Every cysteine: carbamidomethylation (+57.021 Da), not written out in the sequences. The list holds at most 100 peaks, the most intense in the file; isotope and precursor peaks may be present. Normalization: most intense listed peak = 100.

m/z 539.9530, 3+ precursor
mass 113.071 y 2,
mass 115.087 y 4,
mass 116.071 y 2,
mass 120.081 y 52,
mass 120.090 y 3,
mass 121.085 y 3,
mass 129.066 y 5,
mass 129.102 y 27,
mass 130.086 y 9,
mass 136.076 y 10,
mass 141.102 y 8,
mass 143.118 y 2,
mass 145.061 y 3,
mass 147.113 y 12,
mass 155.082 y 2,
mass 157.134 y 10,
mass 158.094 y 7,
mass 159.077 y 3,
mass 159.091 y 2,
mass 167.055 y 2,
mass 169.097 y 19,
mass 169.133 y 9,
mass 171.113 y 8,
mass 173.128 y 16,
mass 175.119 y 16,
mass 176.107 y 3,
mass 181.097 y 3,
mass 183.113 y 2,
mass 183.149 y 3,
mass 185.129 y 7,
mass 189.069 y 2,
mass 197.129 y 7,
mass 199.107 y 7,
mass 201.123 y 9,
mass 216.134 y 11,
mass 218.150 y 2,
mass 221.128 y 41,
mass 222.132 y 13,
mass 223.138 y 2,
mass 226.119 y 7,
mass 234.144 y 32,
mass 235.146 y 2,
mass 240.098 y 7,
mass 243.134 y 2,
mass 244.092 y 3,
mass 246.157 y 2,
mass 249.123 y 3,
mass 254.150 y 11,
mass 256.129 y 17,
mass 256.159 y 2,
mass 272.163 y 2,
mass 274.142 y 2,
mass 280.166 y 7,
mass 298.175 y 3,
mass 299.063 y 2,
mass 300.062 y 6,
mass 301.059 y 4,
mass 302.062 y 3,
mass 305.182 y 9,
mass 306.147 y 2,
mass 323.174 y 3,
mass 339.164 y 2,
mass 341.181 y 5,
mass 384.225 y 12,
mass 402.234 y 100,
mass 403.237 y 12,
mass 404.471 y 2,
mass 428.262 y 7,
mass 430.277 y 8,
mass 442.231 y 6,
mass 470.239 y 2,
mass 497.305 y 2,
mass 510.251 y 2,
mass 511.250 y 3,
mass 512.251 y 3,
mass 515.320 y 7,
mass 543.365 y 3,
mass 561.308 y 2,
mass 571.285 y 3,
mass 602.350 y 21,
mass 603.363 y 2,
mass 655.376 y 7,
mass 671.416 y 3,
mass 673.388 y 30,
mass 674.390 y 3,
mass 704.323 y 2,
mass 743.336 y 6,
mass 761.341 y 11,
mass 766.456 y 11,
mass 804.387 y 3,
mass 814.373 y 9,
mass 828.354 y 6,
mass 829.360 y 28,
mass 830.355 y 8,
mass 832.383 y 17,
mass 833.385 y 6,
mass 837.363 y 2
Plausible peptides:
- TPVGSFN(+0.98)GALASLPASK	0.98
Mods: deamidation on N7
Elemental formula: C72H116N18O24
Bonds covered: 13 of 16
Annotated peaks:
  120.081 immonium F
  121.085 immonium F M+1
  129.066 int. GA
  129.102 y1-H2O
  130.086 y1-NH3
  141.102 int. PA-CO
  145.061 int. GS
  147.113 y1
  157.134 int. AL-CO
  159.077 int. AS
  169.097 int. PA
  169.133 int. PV-CO
  171.113 a2
  173.128 int. SL-CO
  181.097 b2-H2O
  183.113 int. SL-H2O
  185.129 int. AL
  197.129 int. PV
  199.107 b2
  201.123 int. SL
  216.134 y2-H2O
  234.144 y2
  235.146 y2 M+1
  244.092 int. N(+0.98)GA
  254.150 int. PVG
  256.129 int. PAS
  280.166 b3-H2O
  298.175 b3
  305.182 y3
  341.181 int. PVGS
  384.225 y4-H2O
  402.234 y4
  403.237 y4 M+1
  442.231 b5
  497.305 y5-H2O
  515.320 y5
  571.285 b6-H2O
  602.350 y6
  655.376 y7-H2O
  673.388 y7
  674.390 y7 M+1
  704.323 b7
  743.336 b8-H2O
  761.341 b8
  804.387 a9
  814.373 b9-H2O
  832.383 b9
  833.385 b9 M+1

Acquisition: Origin (species): Hyphomicrobium sp. MC8b. Conditions of this sample: strain: MC8b; material: cells; medium: mineral minimal medium; time: exponential phase; genome: PRJEB40967. Peptides were generated by digestion with trypsin. Measured on Q Exactive HF.